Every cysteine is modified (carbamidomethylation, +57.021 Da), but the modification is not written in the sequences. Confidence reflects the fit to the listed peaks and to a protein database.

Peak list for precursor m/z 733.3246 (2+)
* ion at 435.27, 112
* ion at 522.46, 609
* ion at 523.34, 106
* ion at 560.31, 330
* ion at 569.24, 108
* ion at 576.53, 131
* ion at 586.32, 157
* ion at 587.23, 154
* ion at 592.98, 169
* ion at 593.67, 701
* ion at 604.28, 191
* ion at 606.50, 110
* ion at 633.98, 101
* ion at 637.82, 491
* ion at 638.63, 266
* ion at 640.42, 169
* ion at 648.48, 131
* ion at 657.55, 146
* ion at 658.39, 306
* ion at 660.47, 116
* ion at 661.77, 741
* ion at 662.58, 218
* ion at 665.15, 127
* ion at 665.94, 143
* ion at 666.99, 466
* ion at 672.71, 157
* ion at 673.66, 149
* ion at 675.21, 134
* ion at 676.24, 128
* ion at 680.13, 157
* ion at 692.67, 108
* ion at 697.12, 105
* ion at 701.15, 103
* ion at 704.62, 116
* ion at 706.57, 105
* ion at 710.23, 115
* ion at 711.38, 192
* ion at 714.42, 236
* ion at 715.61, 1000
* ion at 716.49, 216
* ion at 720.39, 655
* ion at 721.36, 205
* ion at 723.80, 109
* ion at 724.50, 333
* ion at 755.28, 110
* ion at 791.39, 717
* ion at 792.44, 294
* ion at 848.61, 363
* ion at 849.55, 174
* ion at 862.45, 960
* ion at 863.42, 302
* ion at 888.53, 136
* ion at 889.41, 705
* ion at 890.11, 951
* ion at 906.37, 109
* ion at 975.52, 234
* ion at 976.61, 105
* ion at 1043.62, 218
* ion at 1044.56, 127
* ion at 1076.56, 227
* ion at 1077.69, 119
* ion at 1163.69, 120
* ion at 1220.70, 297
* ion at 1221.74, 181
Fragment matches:
560.31 y5
586.32 b6-18
604.28 b6
720.39 y6
721.36 y6 isotope
724.50 precursor-18^2+
791.39 y7
792.44 y7 isotope
862.45 y8
863.42 y8 isotope
889.41 b9-17
906.37 b9
975.52 y9
976.61 y9 isotope
1076.56 y10
1077.69 y10 isotope
1163.69 y11
1220.70 y12
1221.74 y12 isotope
Proposed peptide: NMGSTLAACGDVNR
Match confidence: 0.99
Mods: only the fixed ones
Monoisotopic mass: 1464.6449 Da
Mass error: -7.0 ppm
Explained intensity: 37%

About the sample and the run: Species: Chlamydomonas reinhardtii. Sample conditions: run type: fraction series; strain: UTEX 2337 (cell wall-less); material: whole cells; extract: nuclear extract (CelLytic PN kit); method: size exclusion fractionation (BioSep-SEC-s4000), Orbitrap Fusion; fraction: 34. The enzyme used for digestion was trypsin. Fragment tolerance: 0.5 m/z.